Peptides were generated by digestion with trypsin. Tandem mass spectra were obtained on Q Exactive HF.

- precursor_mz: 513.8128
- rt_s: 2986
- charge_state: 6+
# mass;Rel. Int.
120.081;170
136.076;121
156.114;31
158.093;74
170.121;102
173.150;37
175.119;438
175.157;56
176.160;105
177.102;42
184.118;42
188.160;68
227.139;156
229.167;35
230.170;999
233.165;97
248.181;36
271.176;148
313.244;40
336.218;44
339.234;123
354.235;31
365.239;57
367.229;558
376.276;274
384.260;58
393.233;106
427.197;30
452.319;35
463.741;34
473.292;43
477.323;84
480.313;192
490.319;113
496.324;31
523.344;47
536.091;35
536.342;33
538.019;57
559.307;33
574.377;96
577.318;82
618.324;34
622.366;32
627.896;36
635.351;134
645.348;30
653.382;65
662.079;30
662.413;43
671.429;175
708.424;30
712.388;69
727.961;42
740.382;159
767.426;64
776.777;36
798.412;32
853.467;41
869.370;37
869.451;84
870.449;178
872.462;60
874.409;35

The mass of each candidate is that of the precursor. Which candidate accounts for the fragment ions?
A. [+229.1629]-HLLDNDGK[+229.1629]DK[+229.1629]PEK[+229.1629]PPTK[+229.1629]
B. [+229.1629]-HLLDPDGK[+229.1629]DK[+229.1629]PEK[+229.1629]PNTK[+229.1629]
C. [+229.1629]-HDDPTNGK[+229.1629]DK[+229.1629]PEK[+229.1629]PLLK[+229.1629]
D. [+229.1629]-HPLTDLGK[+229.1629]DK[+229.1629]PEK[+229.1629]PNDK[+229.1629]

[+229.1629]-HLLDNDGK[+229.1629]DK[+229.1629]PEK[+229.1629]PPTK[+229.1629], option A. Number of matched b and y ions: 11 for A, 7 for B, 3 for C and 3 for D.

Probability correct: 99%
Labelled peaks: y1 376.28 | y2 477.32 | y3 574.38 | y4 671.43 | y4++ 336.22 | y7++ 627.90 | y8+++ 538.02 | b1 367.23 | b1++ 184.12 | b2 480.31 | b4 708.42 | a1 339.23 | a2 452.32 | tag ion 230.17